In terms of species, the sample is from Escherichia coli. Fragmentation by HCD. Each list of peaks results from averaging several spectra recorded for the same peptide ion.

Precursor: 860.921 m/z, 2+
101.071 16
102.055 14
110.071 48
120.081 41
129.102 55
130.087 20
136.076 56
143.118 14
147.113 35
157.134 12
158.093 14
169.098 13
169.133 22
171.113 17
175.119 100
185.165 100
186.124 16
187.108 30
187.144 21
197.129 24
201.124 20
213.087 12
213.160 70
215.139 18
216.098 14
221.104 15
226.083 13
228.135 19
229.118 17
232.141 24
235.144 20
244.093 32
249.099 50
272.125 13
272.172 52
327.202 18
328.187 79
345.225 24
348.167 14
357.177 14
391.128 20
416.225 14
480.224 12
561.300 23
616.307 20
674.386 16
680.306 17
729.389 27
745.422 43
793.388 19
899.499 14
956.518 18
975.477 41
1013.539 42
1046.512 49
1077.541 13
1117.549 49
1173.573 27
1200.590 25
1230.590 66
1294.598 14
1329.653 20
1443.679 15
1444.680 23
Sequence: VLDVGC[Carbamidomethyl]GGGILAESM[Oxidation]AR
Chance of being right: 99%
PTMs: carbamidomethylation on C6 and oxidation on M15
Calculated monoisotopic mass: 1719.8284 Da
Bond coverage: 8 of 16
Source protein: Ubiquinone biosynthesis O-methyltransferase (ubiG, P17993)
Protein positions: 60-76
Matched peaks: 102.055 immonium E | 158.093 y1-NH3 | 175.119 y1 | 185.165 a2 | 213.160 b2 | 228.135 int(GGI) | 272.125 int(DVG) | 328.187 b3 | 416.225 y4-CH4SO | 480.224 y4 | 616.307 y6-CH4SO | 680.306 y6 | 729.389 y7-CH4SO | 793.388 y7 | 899.499 y9-CH4SO | 956.518 y10-CH4SO | 1013.539 y11-CH4SO | 1077.541 y11 | 1173.573 y12-CH4SO | 1230.590 y13-CH4SO | 1294.598 y13 | 1329.653 y14-CH4SO | 1444.680 y15-CH4SO